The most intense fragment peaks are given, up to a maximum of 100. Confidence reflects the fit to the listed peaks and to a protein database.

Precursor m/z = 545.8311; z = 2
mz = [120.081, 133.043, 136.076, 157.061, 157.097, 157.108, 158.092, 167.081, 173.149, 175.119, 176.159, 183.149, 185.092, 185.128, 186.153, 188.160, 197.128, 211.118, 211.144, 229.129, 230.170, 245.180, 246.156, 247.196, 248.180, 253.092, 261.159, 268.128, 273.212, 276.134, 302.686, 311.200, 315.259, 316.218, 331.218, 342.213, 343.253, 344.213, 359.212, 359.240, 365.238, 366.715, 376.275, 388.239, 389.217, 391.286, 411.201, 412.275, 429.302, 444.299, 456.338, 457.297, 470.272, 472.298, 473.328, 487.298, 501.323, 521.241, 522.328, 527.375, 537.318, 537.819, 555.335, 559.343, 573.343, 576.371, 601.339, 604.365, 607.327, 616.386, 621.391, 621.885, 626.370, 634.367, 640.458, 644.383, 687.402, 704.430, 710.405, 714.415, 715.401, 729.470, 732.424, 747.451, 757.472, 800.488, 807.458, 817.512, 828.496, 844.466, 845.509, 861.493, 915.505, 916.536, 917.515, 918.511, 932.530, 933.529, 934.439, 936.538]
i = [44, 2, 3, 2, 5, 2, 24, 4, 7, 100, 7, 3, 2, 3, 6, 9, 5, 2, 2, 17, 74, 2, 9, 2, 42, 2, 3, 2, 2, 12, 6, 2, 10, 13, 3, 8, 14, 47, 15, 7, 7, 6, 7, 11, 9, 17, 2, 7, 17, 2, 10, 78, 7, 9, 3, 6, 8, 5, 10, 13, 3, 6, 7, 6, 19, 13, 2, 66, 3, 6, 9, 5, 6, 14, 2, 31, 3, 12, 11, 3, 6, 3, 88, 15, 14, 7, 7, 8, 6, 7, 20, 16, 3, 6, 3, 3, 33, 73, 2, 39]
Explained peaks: 175.119: y1, 732.424: b4, 457.297: b2, 230.170: whole tag, 604.365: b3, 344.213: b1, 120.081: Imm-F, 158.092: y1-NH3, 845.509: b5, 429.302: a2, 229.129: y2-NH3, 747.451: y6, 634.367: y5, 316.218: a1, 576.371: a3, 276.134: int. FQ, 704.430: a4, 246.156: y2, 389.217: int. LFQ, 342.213: y3-NH3, 817.512: a5, 359.240: y3, 470.272: y4-NH3, 487.298: y4, 916.536: b6, 715.401: b4-NH3, 261.159: int. LF, 537.318: precursor-NH3^2, 185.128: int. LA, 714.415: b4-H2O, 157.108: y1-H2O
Plausible peptides:
  [TMT6plex]-NLFQLAR | 0.99
Modifications: a TMT 6/10/11-plex tag on the N-terminus; Molecular formula: C47[13C]4H84N13[15N]O12; Order not shown by the fragments: none

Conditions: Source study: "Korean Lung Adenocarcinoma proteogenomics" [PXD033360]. The sample was taken from Homo sapiens. Recorded for this sample: material: lung tissue; clinical group: never-smoker lung adenocarcinoma without EGFR or ALK alteration; extract: tryptic peptides, high-pH reversed-phase fraction, global proteome; fraction: 24. Digestion of the proteins employed trypsin. For these measurements the instrument was Q Exactive and fragmentation was done by HCD.